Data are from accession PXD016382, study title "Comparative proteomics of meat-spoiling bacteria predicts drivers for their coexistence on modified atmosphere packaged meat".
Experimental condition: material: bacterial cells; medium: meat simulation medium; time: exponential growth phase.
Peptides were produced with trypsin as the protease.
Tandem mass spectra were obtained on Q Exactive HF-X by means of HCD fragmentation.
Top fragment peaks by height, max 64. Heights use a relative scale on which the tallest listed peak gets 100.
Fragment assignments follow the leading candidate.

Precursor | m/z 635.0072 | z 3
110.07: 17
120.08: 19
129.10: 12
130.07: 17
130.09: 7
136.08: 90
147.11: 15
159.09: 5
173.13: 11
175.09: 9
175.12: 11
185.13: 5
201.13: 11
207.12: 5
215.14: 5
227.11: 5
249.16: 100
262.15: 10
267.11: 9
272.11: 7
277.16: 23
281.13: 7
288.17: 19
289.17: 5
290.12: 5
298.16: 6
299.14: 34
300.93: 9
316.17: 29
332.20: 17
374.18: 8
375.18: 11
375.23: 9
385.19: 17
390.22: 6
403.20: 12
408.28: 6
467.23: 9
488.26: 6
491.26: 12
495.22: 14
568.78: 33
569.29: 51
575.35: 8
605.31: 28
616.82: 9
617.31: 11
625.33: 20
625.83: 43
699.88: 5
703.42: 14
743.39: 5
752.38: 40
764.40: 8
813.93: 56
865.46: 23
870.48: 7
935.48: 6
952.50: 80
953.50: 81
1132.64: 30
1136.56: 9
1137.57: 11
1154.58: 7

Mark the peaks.
147.11 y1 +K, 262.15 y2 +D, 375.23 y3 +L, 575.35 y5 +TV, 288.17 y5²⁺, 1132.64 y10, 699.88 y12²⁺ +EH, 764.40 y13²⁺ +E, 813.93 y14²⁺ +V, 870.48 y15²⁺ +I, 277.16 b2 +YI, 129.10 y1-H2O, 130.09 y1-NH3, 249.16 a2, 495.22 int(VEEH), 110.07 H immonium, 120.08 F immonium, 136.08 Y immonium

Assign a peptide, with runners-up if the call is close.
YIVEEHPDVFVTVLDK 0.99